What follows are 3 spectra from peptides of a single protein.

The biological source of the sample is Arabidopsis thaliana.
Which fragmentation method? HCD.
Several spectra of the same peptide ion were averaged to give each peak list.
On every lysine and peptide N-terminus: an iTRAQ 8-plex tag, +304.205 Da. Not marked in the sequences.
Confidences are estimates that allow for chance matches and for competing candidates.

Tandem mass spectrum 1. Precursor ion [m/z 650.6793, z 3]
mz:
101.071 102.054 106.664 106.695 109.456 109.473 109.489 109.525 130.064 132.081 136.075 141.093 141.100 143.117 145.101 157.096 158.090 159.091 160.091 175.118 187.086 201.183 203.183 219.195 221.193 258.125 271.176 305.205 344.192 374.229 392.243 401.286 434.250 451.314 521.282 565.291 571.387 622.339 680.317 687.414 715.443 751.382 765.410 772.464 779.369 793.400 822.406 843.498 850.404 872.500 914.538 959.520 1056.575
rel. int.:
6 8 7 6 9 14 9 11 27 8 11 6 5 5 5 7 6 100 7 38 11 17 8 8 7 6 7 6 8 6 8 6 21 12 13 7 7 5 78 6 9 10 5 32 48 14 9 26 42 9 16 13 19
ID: SEEEAWAAGGSGILLR (confidence 0.99)
Peak annotations: 159.091: W immonium, 779.369: b_4, 850.404: b_5, 175.118: y_1, 772.464: y_8, 843.498: y_9, 914.538: y_10, 521.282: b_2, 751.382: a_4, 715.443: y_7, 822.406: a_5, 392.243: b_1, 102.054: E immonium, 271.176: y_2-NH3, 571.387: y_5, 160.091: W immonium iso1, 158.090: y_1-NH3, 258.125: int(AW), 401.286: y_3

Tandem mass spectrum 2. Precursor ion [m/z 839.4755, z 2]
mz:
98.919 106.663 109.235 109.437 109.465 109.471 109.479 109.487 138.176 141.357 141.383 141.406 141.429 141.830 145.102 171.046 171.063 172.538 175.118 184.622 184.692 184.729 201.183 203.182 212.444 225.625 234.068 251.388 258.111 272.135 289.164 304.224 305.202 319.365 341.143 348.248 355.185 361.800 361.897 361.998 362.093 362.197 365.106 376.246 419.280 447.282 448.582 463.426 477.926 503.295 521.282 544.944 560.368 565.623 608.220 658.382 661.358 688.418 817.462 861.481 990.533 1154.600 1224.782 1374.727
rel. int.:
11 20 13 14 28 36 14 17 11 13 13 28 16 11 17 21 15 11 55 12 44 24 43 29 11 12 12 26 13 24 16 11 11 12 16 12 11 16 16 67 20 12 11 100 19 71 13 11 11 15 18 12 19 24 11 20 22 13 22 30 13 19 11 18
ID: AAIQETVSATLNR (confidence 0.99)
Peak annotations: 376.246: b_1, 447.282: b_2, 175.118: y_1, 861.481: y_8, 272.135: y_2-NH3, 661.358: y_6, 817.462: b_5, 560.368: b_3, 419.280: a_2, 289.164: y_2, 503.295: y_4, 688.418: b_4, 990.533: y_9, 348.248: a_1

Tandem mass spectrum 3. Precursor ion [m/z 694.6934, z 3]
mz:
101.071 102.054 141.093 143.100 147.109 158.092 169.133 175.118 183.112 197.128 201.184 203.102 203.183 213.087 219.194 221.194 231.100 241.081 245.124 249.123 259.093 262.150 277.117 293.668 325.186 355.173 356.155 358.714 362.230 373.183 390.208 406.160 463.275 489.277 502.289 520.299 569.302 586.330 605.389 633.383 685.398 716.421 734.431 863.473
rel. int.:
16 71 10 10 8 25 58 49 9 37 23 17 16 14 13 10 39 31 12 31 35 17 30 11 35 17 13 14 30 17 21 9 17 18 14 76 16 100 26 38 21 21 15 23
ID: GTGITEEFEEVPVQSR (confidence 0.99)
Peak annotations: 586.330: y_5, 520.299: b_3, 102.054: E immonium, 169.133: int(VP-CO), 175.118: y_1, 231.100: int(TE), 633.383: b_4, 197.128: int(VP), 259.093: int(EE), 325.186: int(PVQ), 241.081: int(EE-H2O), 249.123: int(EF-CO), 277.117: int(EF), 362.230: b_1, 605.389: a_4, 158.092: y_1-NH3, 863.473: b_6, 390.208: y_3, 685.398: y_6, 716.421: b_5-H2O, 489.277: y_4, 463.275: b_2, 373.183: y_3-NH3, 262.150: y_2, 203.102: int(TE-CO), 569.302: y_5-NH3, 101.071: Q immonium, 734.431: b_5, 213.087: int(TE-H2O), 502.289: b_3-H2O, 245.124: y_2-NH3, 293.668: y_5++, 406.160: int(EEF)

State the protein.
Photosystem II stability/assembly factor HCF136, chloroplastic (HCF136, O82660).

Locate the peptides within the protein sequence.
AAIQETVSATLNR (221-233), GTGITEEFEEVPVQSR (316-331), SEEEAWAAGGSGILLR (342-357).

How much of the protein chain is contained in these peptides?
45 of its 403 residues (11%).